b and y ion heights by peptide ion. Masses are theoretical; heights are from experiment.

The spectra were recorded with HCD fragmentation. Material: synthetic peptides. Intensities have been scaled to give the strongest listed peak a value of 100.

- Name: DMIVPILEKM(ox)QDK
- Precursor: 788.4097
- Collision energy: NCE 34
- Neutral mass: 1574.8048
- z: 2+
Ion m/z      int (%)      assignment
147.113      7            y1
247.075      100          b2
262.140      2            y2
360.159      67           b3
390.198      2            y3
454.231      1            y7^2+
459.227      4            b4
510.773      2            y8^2+
537.234      7            y4
556.280      1            b5
559.300      25           y9^2+
608.834      5            y10^2+
665.329      6            y5
730.896      1            y12^2+
794.371      5            y6
907.455      10           y7
1020.539     3            y8
1117.592     26           y9
1216.661     2            y10

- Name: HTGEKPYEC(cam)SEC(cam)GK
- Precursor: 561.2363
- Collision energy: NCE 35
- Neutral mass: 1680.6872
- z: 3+
Ion m/z      int (%)      assignment
147.113      52           y1
204.134      65           y2
239.114      87           b2
364.165      90           y3
407.198      18           b7^2+
425.178      31           b4
553.273      51           b5
565.218      60           y9^2+
580.240      38           y5
629.266      30           y10^2+
722.298      63           y12^2+
740.270      86           y6
772.821      91           y13^2+
869.313      72           y7
1032.376     29           y8
1129.429     100          y9

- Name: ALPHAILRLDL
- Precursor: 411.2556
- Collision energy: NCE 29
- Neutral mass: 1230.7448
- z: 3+
Ion m/z      int (%)      assignment
132.102      2            y1
185.128      25           b2
247.129      2            y2
360.213      1            y3
419.240      12           b4
475.793      100          y8^2+
490.277      1            b5
516.314      6            y4
524.319      67           y9^2+
550.832      1            b10^2+
580.861      1            y10^2+
603.361      1            b6
629.398      14           y5
742.482      24           y6
813.519      74           y7
950.578      8            y8

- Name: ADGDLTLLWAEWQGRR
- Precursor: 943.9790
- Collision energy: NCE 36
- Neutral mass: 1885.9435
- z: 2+
Ion m/z      int (%)      assignment
175.119      53           y1
187.071      8            b2
359.120      36           b4
544.773      8            y8^2+
573.251      11           b6
601.315      12           y9^2+
657.857      9            y10^2+
686.336      10           b7
702.379      12           y5
764.923      88           y12^2+
850.947      100          y14^2+
902.459      22           y7
1088.538     12           y8

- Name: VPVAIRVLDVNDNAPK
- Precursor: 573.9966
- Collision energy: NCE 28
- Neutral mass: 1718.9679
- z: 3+
Ion m/z      int (%)      assignment
147.113      3            y1
197.128      43           b2
244.166      28           y2
296.197      5            b3
315.203      3            y3
318.713      2            b6^2+
329.661      1            y6^2+
367.234      2            b4
368.247      1            b7^2+
379.196      1            y7^2+
424.789      1            b8^2+
429.246      12           y4
480.318      1            b5
482.303      5            b9^2+
493.251      1            y9^2+
544.273      3            y5
588.859      1            b11^2+
620.836      4            y11^2+
636.419      1            b6
646.372      2            b12^2+
658.315      7            y6
677.378      14           y12^2+
703.394      1            b13^2+
712.896      100          y13^2+
735.488      1            b7
738.912      2            b14^2+
757.384      7            y7
762.431      87           y14^2+
810.957      56           y15^2+
872.411      3            y8
963.599      1            b9
985.495      1            y9
1084.563     1            y10

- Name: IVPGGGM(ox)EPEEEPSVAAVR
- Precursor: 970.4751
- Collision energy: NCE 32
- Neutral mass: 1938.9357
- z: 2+
Ion m/z      int (%)      assignment
175.119      9            y1
213.160      5            b2
274.187      4            y2
345.224      7            y3
416.262      11           y4
515.330      2            y5
592.301      6            y11^2+
602.362      2            y6
628.312      1            b7
699.415      44           y7
757.355      2            b8
787.362      1            y15^2+
815.872      1            y16^2+
828.457      14           y8
864.399      100          y17^2+
913.933      2            y18^2+
957.500      12           y9
1086.543     4            y10
1183.595     77           y11
1312.638     10           y12
1459.673     1            y13
1516.695     1            y14
1573.716     1            y15
1630.738     2            y16
1727.791     2            y17

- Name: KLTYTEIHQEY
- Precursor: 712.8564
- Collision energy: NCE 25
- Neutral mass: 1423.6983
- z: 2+
Ion m/z      int (%)      assignment
182.081      10           y1
242.186      19           b2
311.124      3            y2
343.234      8            b3
439.182      15           y3
493.769      11           b8^2+
506.297      5            b4
557.798      49           b9^2+
576.241      27           y4
592.267      1            y9^2+
607.345      3            b5
622.320      100          b10^2+
689.325      12           y5
736.388      9            b6
818.368      5            y6
849.472      13           b7
919.416      11           y7
986.531      24           b8
1082.479     9            y8
1114.589     5            b9
1183.527     25           y9
1296.611     7            y10

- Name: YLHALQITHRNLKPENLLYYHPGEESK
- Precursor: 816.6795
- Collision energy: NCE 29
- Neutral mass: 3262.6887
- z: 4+
Ion m/z      int (%)      assignment
147.113      15           y1
234.145      28           y2
243.129      7            b4^2+
277.155      11           b2
363.187      7            y3
392.185      12           y7^2+
414.214      64           b3
473.717      6            y8^2+
485.251      31           b4
549.251      8            y5
555.249      10           y9^2+
598.335      6            b5
617.346      6            b10^2+
646.304      100          y6
681.381      22           b17^3+
719.076      15           b18^3+
726.393      6            b6
730.910      8            b12^2+
783.363      28           y7
794.957      18           b13^2+
838.402      19           y14^2+
873.471      12           b21^3+
889.461      7            y22^3+
940.525      14           b8
946.427      29           y8
950.835      25           y24^3+
996.521      28           y25^3+
1109.490     36           y9
1222.574     16           y10

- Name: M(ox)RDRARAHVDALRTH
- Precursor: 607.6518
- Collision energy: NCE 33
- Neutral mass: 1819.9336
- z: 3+
Ion m/z      int (%)      assignment
156.077      30           y1
257.124      13           y2
304.144      11           b2
401.709      9            b6^2+
419.171      44           b3
437.227      4            b7^2+
505.757      4            b8^2+
555.291      13           b9^2+
597.347      100          y5
612.804      68           b10^2+
623.842      18           y11^2+
701.892      67           y12^2+
712.374      10           y6
759.406      19           y13^2+
948.501      9            y8
1019.538     7            y9